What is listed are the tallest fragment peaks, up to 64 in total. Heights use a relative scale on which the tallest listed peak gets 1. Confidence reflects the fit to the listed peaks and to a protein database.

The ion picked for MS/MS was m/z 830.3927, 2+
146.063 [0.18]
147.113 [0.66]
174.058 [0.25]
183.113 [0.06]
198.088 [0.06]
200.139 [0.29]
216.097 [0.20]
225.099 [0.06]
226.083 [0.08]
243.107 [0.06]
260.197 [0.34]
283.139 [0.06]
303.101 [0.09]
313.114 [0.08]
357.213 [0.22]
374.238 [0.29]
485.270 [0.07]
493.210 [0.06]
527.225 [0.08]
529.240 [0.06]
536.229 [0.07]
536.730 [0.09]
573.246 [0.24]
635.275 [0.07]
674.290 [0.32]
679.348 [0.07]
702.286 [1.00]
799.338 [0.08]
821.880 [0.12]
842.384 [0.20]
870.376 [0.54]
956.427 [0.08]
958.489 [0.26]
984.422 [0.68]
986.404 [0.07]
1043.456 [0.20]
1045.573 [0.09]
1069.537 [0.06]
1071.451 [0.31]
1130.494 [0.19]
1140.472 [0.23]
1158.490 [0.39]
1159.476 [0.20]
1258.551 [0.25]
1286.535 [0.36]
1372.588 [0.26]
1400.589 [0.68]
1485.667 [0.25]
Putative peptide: [Acetyl]-MENREPANSSQNIK
Reliability: 99%
Alternatives: none in contention
Molecular formula: C66H110N22O26S; Matched intensity: 88%; Protein match: ADP-sugar pyrophosphatase (NUDT5, A0A9L0R751); Residues: 1-14; Neutral mass: 1658.771 Da
Peak annotations: a1 146.063, y1 147.113, b1 174.058, internal SQ-18 198.088, internal SQ 216.097, internal QN 243.107, y2 260.197, internal PAN 283.139, b2 303.101, y3-17 357.213, y3 374.238, y4-17 485.270, b9-18^2+ 527.225, internal ENRE 529.240, b9^2+ 536.229, b9^2+ isotope 536.730, b4 573.246, a5 674.290, y12^2+ 679.348, b5 702.286, b6 799.338, precursor-17^2+ 821.880, a7 842.384, b7 870.376, a8 956.427, y9 958.489, b8 984.422, a9 1043.456, y10-18 1069.537, b9 1071.451, a10 1130.494, b10-18 1140.472, b10 1158.490, a11 1258.551, b11 1286.535, a12 1372.588, b12 1400.589

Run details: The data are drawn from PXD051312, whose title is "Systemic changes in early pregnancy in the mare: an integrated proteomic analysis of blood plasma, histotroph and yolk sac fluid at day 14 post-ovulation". Taxonomy: Equus caballus. Enzyme: trypsin. The technique used to fragment the peptides was HCD.